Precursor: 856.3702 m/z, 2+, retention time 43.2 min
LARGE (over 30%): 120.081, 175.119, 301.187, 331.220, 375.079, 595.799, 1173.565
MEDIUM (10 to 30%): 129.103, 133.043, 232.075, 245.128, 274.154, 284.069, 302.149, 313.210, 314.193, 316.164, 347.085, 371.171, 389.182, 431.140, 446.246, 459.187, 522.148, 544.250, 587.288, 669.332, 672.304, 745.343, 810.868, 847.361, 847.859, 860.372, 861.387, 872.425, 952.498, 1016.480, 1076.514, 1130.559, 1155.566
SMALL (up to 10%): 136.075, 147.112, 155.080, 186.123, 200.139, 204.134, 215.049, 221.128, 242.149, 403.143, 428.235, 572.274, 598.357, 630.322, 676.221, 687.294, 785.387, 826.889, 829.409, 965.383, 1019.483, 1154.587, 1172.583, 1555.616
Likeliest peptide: no confident match
Precursor neutral mass: 1710.726 Da

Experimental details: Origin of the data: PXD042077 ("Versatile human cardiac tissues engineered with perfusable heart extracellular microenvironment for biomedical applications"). This one is from Sus scrofa domesticus. Sample details: material: decellularized heart extracellular matrix hydrogel. Cleavage enzyme: trypsin. Instrument: Q Exactive HF (fragmentation by HCD).